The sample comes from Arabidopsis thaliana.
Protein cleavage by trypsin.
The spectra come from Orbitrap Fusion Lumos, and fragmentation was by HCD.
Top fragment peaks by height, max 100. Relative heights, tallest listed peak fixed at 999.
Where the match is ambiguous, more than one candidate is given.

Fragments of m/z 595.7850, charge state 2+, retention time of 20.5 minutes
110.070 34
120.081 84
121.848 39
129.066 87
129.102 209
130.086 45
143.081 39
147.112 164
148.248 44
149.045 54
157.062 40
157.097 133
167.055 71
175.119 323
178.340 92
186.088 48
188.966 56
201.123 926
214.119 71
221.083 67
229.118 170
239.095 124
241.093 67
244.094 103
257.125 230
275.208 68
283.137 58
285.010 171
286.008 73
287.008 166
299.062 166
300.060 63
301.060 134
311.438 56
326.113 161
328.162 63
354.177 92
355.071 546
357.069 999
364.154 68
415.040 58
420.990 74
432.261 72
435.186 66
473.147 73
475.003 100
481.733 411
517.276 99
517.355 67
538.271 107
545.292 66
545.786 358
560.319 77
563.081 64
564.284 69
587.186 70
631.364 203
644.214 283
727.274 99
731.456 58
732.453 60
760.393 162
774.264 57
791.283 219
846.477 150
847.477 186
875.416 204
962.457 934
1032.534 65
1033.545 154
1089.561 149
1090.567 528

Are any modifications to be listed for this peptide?
None.

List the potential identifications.
DISDEAQKER
Chance of being right: 99%

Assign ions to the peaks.
y8 962.457, a2 201.123, y8(2+) 481.733, y1 175.119, y7 875.416, y5 631.364, b2 229.118, y6 760.393, y9(2+) 538.271, y4 560.319, y3 432.261

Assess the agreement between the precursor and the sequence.
The theoretical m/z is 595.7860, which gives an error of -1.7 ppm.

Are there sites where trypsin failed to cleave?
1, on the C-terminal side of K8.

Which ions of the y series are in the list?
y1, y3, y4, y5, y6, y7, y8 and y9.

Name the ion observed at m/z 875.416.
The signal at m/z 875.416 is annotated y7: the last 7 residues (DEAQKER), charge 1+.